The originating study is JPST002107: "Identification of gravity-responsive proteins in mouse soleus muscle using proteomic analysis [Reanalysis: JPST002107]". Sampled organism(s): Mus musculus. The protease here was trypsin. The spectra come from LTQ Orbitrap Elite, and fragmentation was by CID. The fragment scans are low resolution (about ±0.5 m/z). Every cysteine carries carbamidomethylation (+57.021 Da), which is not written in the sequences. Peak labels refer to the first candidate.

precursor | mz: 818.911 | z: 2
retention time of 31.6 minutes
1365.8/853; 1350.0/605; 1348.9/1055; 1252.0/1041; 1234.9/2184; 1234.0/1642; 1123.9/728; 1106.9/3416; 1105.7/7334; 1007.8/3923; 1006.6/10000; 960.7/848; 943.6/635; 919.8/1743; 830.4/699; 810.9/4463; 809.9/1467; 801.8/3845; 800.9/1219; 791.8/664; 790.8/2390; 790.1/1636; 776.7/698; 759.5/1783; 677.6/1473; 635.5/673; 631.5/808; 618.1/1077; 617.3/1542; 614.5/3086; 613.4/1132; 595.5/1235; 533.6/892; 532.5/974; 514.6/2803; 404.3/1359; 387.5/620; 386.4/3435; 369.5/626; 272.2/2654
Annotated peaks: 386.4 y3; 514.6 y4; 677.6 y5; 790.8 y6; 919.8 y7; 1006.6 y8; 1105.7 y9; 1234.0 y10; 1348.9 y11; 404.3 b3; 532.5 b4; 631.5 b5; 960.7 b8; 1123.9 b9; 1252.0 b10; 1365.8 b11; 369.5 y3-NH3; 613.4 b5-H2O; 614.5 b5-NH3; 830.4 b7-NH3; 943.6 b8-NH3; 272.2 b2-NH3 or y2; 809.9 p-H2O++; 387.5 y3 iso1; 791.8 y6 iso1; 1007.8 y8 iso1; 1106.9 y9 iso1; 1350.0 y11 iso1
First choice: CQDKVSELYKNPR
Match probability: 99%
Mods: only the fixed ones
Elemental formula: C69H113N21O23S
Monoisotopic mass: 1635.8039 Da
Explained intensity: 73%
Bonds covered: 10 of 12
Protein: Glycogen phosphorylase, muscle form (Pygm, Q9WUB3)
Residues: 784-796